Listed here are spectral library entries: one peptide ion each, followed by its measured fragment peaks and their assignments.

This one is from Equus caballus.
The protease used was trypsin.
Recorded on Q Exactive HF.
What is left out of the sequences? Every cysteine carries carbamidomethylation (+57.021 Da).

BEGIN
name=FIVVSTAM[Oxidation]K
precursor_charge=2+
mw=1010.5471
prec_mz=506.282
mz | rel_int | assignment
130.087 | 3 | y1-NH3
136.076 | 6 | 
147.114 | 7 | y1
155.082 | 2 | 
158.093 | 2 | 
171.077 | 2 | 
171.150 | 13 | internal-VV-CO
175.120 | 3 | 
185.166 | 2 | 
196.372 | 6 | 
196.383 | 7 | 
199.145 | 3 | internal-VV
212.140 | 2 | 
215.140 | 2 | 
217.137 | 6 | 
219.080 | 2 | internal-AM[Oxidation]
230.150 | 7 | y2-CH4SO
233.165 | 100 | a2
242.114 | 6 | 
245.125 | 2 | 
261.160 | 34 | b2
270.146 | 2 | 
276.138 | 2 | y2-H2O
294.149 | 15 | y2
301.187 | 8 | y3-CH4SO
303.759 | 7 | 
341.183 | 2 | 
359.194 | 2 | internal-VSTA
360.229 | 6 | b3
365.186 | 7 | y3
402.236 | 4 | y4-CH4SO
440.251 | 2 | 
458.262 | 2 | 
466.234 | 6 | y4
489.268 | 22 | y5-CH4SO
553.266 | 19 | y5
588.336 | 21 | y6-CH4SO
652.337 | 12 | y6
687.405 | 38 | y7-CH4SO
751.403 | 16 | y7
END
Probability: 99%

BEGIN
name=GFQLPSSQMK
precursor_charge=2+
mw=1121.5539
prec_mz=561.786
mz | rel_int | assignment
130.087 | 9 | y1-NH3
136.076 | 13 | 
147.113 | 13 | y1
157.097 | 6 | internal-PS-CO
171.077 | 12 | 
173.129 | 69 | 
175.119 | 7 | 
177.103 | 92 | a2
185.093 | 10 | internal-PS
196.145 | 11 | 
197.129 | 16 | 
201.124 | 34 | 
204.135 | 16 | 
205.098 | 43 | b2
214.155 | 16 | 
216.098 | 12 | internal-SQ
222.124 | 7 | 
233.166 | 13 | 
254.114 | 8 | 
261.161 | 8 | 
278.154 | 11 | y2
289.151 | 7 | 
303.753 | 7 | 
305.161 | 6 | a3
333.157 | 36 | b3
382.173 | 11 | 
389.185 | 9 | y3-NH3
390.199 | 9 | 
400.184 | 24 | internal-PSSQ
455.226 | 11 | 
491.247 | 11 | 
493.245 | 17 | y4
531.225 | 12 | internal-PSSQM
580.276 | 15 | y5
659.318 | 7 | y6-H2O
661.352 | 13 | 
677.330 | 100 | y6
790.416 | 21 | y7
808.423 | 12 | 
921.506 | 8 | 
END
Probability: 99%

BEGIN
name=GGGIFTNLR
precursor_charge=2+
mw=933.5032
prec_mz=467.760
mz | rel_int | assignment
130.087 | 5 | 
136.076 | 9 | 
143.118 | 38 | 
147.113 | 3 | 
157.061 | 2 | 
158.093 | 8 | y1-NH3
172.072 | 12 | b3
175.119 | 24 | y1
176.108 | 2 | 
191.118 | 4 | 
196.832 | 8 | 
200.140 | 5 | internal-NL-CO
216.098 | 6 | internal-TN
221.128 | 2 | 
228.135 | 2 | internal-NL
233.165 | 2 | 
239.150 | 7 | 
247.108 | 4 | 
257.161 | 26 | a4
271.177 | 8 | y2-NH3
285.156 | 2 | b4
288.204 | 7 | y2
303.757 | 5 | 
341.220 | 11 | 
345.157 | 6 | internal-FTN-H2O
363.168 | 5 | internal-FTN
385.221 | 5 | y3-NH3
402.248 | 9 | y3
404.230 | 2 | 
459.268 | 2 | 
485.283 | 2 | y4-H2O
503.295 | 38 | y4
562.278 | 3 | 
606.339 | 2 | 
632.352 | 8 | y5-H2O
633.341 | 5 | y5-NH3
650.364 | 100 | y5
650.417 | 2 | 
763.445 | 2 | y6
820.468 | 2 | y7
END
Probability: 99%